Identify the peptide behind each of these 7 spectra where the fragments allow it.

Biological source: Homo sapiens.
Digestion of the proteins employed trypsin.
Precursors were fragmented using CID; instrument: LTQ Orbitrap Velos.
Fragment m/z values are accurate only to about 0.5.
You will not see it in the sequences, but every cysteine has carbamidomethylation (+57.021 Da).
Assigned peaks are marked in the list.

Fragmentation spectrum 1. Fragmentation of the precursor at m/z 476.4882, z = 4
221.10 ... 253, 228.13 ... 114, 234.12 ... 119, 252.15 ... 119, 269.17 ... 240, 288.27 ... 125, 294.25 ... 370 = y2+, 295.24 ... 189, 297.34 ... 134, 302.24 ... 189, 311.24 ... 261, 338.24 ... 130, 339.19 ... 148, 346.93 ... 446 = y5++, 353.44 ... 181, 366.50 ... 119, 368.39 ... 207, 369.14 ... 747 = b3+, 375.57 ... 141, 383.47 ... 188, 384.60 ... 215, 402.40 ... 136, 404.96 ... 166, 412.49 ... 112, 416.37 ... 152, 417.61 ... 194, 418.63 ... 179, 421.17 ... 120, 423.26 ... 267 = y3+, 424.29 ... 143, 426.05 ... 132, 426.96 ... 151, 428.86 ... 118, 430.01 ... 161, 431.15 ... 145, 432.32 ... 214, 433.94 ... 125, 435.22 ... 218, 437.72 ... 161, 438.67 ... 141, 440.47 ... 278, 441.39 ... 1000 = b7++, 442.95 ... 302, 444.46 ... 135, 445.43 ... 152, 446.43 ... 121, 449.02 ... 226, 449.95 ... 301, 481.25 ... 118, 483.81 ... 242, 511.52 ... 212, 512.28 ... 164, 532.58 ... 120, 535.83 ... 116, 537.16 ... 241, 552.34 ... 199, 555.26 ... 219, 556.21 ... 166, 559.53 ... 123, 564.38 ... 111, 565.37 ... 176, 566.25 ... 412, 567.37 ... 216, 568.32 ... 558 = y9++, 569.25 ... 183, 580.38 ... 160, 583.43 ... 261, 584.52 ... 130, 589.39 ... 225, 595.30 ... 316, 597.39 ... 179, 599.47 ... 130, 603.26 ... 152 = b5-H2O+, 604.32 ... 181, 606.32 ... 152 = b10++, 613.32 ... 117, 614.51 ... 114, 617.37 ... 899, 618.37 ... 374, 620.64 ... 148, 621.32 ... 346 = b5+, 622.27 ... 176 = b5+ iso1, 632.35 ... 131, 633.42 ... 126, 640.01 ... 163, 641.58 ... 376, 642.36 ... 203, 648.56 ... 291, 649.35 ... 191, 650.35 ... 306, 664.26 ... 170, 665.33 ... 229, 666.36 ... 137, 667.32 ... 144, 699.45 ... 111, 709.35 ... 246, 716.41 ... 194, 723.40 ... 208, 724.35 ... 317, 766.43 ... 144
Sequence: HCADHFLNSEHK[Label:2H(4)]EIR[Label:13C(6)]
Probability correct: 99%
Formula: C74[13C]6H117[2H]4N27O25S; Error: +1.9 ppm; Cleavages seen: 7 of 14

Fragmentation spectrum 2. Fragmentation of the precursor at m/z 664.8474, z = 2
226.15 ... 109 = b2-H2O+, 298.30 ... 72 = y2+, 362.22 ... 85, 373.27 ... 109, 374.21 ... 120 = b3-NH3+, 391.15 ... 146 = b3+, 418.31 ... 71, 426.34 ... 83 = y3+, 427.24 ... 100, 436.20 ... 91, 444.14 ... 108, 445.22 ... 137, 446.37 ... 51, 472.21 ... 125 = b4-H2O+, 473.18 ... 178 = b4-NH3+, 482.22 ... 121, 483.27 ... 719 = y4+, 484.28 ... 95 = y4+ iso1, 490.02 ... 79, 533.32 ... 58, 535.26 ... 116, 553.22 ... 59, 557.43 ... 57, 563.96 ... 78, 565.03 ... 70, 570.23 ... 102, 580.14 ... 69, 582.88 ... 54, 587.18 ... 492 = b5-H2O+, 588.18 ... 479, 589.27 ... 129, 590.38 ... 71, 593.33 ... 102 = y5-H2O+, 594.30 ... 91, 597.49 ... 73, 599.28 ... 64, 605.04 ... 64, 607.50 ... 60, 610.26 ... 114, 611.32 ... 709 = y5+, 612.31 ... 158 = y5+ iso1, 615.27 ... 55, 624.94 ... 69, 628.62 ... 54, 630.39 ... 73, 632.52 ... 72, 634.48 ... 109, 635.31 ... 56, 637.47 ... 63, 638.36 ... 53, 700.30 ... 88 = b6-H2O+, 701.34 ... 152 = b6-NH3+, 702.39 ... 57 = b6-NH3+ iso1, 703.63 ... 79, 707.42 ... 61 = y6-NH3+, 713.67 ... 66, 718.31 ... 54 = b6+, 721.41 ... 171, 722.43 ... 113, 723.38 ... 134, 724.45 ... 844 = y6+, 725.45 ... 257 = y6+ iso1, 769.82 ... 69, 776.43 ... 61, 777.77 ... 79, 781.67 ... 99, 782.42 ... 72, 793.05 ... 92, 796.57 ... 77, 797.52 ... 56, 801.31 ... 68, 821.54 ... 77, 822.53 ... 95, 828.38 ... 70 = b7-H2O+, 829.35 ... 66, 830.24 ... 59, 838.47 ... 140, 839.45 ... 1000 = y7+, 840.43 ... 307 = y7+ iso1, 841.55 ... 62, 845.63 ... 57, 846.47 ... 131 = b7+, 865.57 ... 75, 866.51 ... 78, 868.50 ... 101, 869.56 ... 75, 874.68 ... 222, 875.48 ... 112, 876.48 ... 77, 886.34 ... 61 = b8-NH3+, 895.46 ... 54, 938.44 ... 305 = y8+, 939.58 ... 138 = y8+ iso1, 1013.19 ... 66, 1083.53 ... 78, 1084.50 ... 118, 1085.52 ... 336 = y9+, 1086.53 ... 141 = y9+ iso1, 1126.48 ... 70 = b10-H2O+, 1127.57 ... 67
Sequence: QDFVDLQGQLR[Label:13C(6)15N(4)]
Probability correct: 99%
Formula: C51[13C]6H91N13[15N]4O19; Error: +3.2 ppm; Cleavages seen: 8 of 10

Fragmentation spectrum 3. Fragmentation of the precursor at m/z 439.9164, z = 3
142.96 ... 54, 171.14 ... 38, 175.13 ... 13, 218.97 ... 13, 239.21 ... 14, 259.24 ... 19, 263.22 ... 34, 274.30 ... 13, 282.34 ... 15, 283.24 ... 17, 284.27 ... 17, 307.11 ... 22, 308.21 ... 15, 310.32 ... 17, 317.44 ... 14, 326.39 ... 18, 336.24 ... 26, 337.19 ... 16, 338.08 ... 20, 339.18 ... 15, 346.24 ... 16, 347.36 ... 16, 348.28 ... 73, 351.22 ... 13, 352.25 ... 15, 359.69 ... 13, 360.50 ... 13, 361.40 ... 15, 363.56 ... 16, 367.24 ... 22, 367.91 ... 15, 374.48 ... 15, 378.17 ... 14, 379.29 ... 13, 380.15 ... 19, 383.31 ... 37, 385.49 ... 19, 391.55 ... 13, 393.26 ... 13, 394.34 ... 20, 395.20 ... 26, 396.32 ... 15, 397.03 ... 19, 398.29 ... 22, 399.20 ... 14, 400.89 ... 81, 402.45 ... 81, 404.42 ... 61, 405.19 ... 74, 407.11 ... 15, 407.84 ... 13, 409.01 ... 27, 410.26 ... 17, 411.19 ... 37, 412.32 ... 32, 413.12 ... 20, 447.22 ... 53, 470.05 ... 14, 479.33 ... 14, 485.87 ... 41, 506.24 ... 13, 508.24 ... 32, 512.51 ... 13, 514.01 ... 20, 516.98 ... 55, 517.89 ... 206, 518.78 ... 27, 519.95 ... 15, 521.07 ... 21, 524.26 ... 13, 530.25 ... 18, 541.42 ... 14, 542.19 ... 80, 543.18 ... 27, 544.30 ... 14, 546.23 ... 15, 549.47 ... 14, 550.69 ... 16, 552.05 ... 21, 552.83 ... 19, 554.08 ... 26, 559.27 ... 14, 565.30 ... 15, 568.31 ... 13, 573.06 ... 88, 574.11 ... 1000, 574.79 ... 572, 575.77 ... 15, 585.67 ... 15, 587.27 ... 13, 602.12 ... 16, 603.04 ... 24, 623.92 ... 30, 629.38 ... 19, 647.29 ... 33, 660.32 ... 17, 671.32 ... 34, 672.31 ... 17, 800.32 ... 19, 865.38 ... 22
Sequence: unassigned

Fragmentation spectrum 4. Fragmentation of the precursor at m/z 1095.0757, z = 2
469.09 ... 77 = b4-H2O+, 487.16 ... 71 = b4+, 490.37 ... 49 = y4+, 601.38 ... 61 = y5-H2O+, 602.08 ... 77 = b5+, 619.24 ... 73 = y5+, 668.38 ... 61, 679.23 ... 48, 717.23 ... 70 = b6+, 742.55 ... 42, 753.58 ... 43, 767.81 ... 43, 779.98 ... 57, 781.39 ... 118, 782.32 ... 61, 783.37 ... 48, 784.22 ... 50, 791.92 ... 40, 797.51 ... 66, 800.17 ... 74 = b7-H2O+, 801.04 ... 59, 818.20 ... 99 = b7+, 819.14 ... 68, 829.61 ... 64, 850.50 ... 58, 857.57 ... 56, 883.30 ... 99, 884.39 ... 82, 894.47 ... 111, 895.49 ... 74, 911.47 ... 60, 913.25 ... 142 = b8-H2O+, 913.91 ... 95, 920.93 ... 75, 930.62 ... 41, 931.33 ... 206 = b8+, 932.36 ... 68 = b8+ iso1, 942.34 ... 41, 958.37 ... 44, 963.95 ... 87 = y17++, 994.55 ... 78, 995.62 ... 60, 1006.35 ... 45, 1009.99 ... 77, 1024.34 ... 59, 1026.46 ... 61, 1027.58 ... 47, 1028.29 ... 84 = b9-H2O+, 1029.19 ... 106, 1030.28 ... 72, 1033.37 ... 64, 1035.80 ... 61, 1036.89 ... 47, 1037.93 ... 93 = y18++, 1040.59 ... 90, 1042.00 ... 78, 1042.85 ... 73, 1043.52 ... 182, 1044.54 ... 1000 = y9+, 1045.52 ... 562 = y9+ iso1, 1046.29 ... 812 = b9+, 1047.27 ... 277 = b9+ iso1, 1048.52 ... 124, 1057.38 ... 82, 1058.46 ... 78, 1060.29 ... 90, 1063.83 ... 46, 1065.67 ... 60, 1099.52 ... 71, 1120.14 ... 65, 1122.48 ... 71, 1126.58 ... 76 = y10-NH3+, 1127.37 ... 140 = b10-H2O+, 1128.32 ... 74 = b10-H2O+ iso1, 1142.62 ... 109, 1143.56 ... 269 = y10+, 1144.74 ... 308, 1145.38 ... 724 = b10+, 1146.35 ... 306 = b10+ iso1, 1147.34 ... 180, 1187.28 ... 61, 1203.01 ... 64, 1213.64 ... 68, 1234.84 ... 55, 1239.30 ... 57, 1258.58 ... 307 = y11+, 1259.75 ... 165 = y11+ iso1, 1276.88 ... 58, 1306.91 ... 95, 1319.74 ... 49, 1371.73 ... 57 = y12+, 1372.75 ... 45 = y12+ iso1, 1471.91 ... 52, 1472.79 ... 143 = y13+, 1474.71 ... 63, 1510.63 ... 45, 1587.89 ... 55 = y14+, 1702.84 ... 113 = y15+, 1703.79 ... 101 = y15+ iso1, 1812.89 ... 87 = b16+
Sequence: DFSHDDTLDVPTQVELLIK[Label:2H(4)]
Probability correct: 90%
Formula: C97H149[2H]4N23O34; Error: +7.6 ppm; Cleavages seen: 12 of 18

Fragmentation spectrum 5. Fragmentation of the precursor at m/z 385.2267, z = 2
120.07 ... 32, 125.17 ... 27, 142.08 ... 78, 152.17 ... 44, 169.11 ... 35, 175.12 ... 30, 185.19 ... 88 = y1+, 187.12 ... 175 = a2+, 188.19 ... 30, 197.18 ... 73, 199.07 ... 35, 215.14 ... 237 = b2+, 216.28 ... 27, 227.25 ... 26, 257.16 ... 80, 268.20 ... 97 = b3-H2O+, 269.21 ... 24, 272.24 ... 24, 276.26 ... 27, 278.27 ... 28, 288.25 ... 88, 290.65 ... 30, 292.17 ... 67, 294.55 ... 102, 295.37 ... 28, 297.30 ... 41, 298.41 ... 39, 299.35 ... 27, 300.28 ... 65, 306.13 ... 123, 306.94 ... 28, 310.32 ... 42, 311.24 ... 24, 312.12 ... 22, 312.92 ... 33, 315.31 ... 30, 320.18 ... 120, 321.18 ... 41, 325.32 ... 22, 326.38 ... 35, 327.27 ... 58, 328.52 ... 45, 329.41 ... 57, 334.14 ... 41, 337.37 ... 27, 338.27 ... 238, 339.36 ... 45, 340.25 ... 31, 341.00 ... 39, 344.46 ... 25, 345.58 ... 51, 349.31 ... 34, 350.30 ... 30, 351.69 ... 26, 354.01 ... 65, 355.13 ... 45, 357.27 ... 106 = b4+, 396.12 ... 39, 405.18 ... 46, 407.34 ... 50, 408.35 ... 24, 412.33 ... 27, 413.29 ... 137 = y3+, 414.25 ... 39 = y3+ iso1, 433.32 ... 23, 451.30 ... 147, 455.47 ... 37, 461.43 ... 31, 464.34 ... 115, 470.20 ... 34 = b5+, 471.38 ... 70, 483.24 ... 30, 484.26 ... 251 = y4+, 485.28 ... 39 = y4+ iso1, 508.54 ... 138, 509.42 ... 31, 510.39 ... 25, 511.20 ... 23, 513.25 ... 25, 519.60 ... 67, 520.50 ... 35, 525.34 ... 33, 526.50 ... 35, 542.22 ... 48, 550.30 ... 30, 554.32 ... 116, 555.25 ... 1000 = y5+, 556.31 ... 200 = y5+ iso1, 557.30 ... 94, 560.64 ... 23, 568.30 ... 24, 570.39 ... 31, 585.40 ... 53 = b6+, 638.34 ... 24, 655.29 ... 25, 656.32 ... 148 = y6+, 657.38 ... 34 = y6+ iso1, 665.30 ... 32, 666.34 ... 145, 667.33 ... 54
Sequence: LTAALDR[Label:13C(6)15N(4)]
Probability correct: 99%
Formula: C26[13C]6H58N6[15N]4O11; Error: +2.5 ppm; Cleavages seen: 6 of 6

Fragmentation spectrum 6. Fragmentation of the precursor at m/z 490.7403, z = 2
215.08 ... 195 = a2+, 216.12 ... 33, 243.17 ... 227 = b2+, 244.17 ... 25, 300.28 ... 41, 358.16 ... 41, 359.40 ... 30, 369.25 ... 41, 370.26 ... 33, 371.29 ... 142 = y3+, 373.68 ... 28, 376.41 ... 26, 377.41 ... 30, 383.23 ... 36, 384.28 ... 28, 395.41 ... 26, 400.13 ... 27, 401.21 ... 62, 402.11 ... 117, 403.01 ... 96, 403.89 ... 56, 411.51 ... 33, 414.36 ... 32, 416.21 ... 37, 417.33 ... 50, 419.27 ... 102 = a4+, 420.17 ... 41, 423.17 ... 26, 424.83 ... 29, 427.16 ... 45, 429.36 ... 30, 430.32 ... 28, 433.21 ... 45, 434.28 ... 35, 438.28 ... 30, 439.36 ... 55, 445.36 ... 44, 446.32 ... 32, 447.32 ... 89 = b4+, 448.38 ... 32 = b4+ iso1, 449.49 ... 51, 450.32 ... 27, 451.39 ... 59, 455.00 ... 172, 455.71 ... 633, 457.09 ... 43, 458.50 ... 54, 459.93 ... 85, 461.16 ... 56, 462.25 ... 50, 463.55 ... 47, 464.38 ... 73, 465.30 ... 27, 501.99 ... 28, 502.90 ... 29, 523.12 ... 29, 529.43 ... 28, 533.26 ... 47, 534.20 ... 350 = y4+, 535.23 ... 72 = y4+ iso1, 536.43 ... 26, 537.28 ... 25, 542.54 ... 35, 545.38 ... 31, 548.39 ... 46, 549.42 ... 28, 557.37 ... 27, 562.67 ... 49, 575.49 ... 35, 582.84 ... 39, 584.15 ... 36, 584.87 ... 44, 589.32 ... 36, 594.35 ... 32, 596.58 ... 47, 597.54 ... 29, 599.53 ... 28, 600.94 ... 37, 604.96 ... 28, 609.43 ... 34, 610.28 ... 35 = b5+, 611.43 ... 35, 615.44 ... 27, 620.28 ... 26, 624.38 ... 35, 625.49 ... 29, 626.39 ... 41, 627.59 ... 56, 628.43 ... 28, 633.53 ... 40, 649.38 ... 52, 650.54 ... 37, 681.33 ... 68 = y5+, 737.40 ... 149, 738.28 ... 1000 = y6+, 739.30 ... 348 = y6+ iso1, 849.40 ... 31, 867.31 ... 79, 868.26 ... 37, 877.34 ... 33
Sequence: LEGFYGER[Label:13C(6)15N(4)]
Probability correct: 98%
Formula: C38[13C]6H63N7[15N]4O14; Error: +2.2 ppm; Cleavages seen: 4 of 7

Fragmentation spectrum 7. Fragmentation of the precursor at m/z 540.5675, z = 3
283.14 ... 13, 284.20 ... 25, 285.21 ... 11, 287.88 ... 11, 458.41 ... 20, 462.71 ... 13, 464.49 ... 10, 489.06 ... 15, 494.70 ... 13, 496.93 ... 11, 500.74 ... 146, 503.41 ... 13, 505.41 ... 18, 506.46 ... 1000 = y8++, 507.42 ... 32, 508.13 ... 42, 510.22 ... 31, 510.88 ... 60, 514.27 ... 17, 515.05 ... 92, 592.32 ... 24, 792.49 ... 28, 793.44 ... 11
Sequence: NYGDGTPYDHMTSR[Label:13C(6)]
Probability correct: 40%